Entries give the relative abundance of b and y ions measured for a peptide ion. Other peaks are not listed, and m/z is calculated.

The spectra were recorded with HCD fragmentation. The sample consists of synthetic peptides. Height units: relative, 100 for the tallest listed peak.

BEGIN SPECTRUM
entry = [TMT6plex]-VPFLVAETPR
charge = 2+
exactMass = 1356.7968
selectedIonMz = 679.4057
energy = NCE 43
m/z, INTENSITY, assignment
175.119, 23, y1+
272.172, 34, y2+
329.239, 100, b1+
373.219, 25, y3+
426.291, 3, b2+
502.262, 3, y4+
573.299, 4, y5+
573.360, 9, b3+
672.367, 7, y6+
686.444, 19, b4+
856.549, 4, b6+
932.520, 5, y8+
1029.573, 49, y9+
END SPECTRUM

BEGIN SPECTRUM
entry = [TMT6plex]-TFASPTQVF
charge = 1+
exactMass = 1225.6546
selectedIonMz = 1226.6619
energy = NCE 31
m/z, INTENSITY, assignment
166.086, 2, y1+
331.218, 18, b1+
393.213, 2, y3+
478.286, 32, b2+
549.323, 59, b3+
591.314, 8, y5+
636.355, 100, b4+
678.346, 3, y6+
733.408, 2, b5+
834.456, 19, b6+
962.514, 59, b7+
1061.583, 37, b8+
END SPECTRUM

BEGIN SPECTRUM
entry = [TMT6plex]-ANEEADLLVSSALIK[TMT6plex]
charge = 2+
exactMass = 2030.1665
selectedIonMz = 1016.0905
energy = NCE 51
m/z, INTENSITY, assignment
301.207, 22, b1+
376.276, 16, y1+
415.250, 20, b2+
489.360, 8, y2+
544.293, 25, b3+
602.444, 3, y3+
673.335, 26, b4+
744.373, 11, b5+
760.513, 1, y5+
859.399, 100, b6+
972.484, 18, b7+
1085.568, 6, b8+
1184.636, 1, b9+
END SPECTRUM

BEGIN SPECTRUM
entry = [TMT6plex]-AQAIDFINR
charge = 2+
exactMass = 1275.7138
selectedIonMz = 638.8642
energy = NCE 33
m/z, INTENSITY, assignment
175.119, 38, y1+
301.207, 25, b1+
429.266, 12, b2+
500.303, 25, b3+
549.314, 100, y4+
613.387, 12, b4+
728.414, 100, b5+
875.482, 25, b6+
END SPECTRUM

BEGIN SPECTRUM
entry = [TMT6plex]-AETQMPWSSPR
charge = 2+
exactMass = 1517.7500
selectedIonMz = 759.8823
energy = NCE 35
m/z, INTENSITY, assignment
175.119, 16, y1+
272.172, 23, y2+
301.207, 35, b1+
359.204, 11, y3+
430.250, 44, b2+
446.236, 14, y4+
531.298, 20, b3+
659.356, 68, b4+
729.368, 48, y6+
790.397, 100, b5+
860.408, 15, y7+
887.449, 7, b6+
988.467, 14, y8+
1073.529, 8, b7+
1089.515, 41, y9+
1160.561, 13, b8+
1218.557, 27, y10+
1247.593, 10, b9+
END SPECTRUM

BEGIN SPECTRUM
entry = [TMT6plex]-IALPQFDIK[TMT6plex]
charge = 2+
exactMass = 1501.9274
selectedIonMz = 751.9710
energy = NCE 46
m/z, INTENSITY, assignment
343.254, 78, b1+
376.276, 31, y1+
414.291, 100, b2+
489.360, 35, y2+
527.375, 24, b3+
604.387, 7, y3+
751.455, 7, y4+
752.487, 3, b5+
879.514, 2, y5+
976.567, 8, y6+
1014.582, 1, b7+
END SPECTRUM